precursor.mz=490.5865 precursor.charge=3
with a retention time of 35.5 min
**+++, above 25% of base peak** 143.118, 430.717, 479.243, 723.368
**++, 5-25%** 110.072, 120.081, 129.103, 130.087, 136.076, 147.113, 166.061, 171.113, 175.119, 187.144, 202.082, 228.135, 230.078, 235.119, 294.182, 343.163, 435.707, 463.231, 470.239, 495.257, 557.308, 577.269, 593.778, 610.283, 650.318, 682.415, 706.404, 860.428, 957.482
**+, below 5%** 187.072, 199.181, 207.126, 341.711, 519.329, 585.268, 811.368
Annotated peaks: 147.113 -> y1 +K, 294.182 -> y2 +F, 495.257 -> y4 +NS, 610.283 -> y5 +D, 723.368 -> y6 +L, 860.428 -> y7 +H, 430.717 -> y7(2+), 957.482 -> y8 +P, 479.243 -> y8(2+), 593.778 -> y10(2+) +ND, 650.318 -> y11(2+) +I, 171.113 -> b2 +GL, 129.103 -> y1-18, 130.087 -> y1-17, 470.239 -> y8-18(2+), 585.268 -> y10-17(2+), 143.118 -> a2, 202.082 -> int. NS, 207.126 -> int. PH-28, 228.135 -> int. IN, 230.078 -> int. ND, 235.119 -> int. PH, 343.163 -> int. IND, 463.231 -> int. DPHL, 577.269 -> int. PHLDN, 110.072 -> immonium H, 120.081 -> immonium F
Proposed peptides:
#1 GLINDPHLDNSFK (99%)
Modified residues: none | Calculated monoisotopic mass: 1468.7310 Da | Error: +4.5 ppm | Cleavages seen: 9 of 12 | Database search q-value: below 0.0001 | Neutral mass: 1468.738 Da

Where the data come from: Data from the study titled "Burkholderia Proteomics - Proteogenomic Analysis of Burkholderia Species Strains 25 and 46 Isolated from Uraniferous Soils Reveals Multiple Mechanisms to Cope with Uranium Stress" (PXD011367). Sample: Burkholderia sp. H5.7(2011). Two Burkholderia strains isolated from uranium-contaminated soil were grown in microcosms with or without uranyl nitrate to study how they cope with uranium stress. Cell proteomes from treated and untreated cultures at day 1, the time of maximum uranium depletion, were compared by label-free shotgun proteomics alongside genome sequencing. Experimental condition: strain: SRS-46; genome: SAMN08567954; material: cells; treatment: uranyl nitrate; dose: 1000 µM uranium; time: 1 day; medium: 4 M medium with 0.04% yeast extract. The protein sample was treated with trypsin for digestion. Mass spectrometer: Q Exactive.